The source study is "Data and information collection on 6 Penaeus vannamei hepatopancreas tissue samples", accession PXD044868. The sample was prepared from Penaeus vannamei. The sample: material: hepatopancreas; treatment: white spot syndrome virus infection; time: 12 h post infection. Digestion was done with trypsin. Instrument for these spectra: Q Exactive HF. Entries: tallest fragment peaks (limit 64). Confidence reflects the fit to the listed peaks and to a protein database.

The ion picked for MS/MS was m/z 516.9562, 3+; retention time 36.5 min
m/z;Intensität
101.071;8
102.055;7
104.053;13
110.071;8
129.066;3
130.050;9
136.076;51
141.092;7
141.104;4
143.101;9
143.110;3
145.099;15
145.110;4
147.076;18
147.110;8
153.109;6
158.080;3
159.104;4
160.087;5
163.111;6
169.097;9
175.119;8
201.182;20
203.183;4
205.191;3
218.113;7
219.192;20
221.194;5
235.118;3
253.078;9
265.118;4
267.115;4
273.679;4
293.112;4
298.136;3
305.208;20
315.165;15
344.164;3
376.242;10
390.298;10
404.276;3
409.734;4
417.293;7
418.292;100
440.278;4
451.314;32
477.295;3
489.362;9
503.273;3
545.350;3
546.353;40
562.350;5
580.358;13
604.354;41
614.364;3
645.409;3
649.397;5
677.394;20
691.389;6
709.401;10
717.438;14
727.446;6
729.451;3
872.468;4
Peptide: (itraq8)-LQMYEEK(itraq8)
Est. probability: 99%
Mods: an iTRAQ 8-plex tag on the N-terminus and an iTRAQ 8-plex tag on K7; Precursor error: -0.7 ppm; Matched intensity: 48%; Backbone bonds with an ion: 6 of 6; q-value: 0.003; Source protein: c-Myc-binding protein (C7M84_007323, A0A3R7STD3); Stretches of unproven order: none
Peaks accounted for: y1 (451.314); y2 (580.358); y3 (709.401); y4 (872.468); b1 (418.292); b2 (546.353); b3 (677.394); y2-H2O (562.350); y3-H2O (691.389); a1 (390.298); a3 (649.397); internal YE-CO (265.118); internal YE (293.112); imm. Q (101.071); imm. E (102.055); imm. M (104.053); imm. Y (136.076)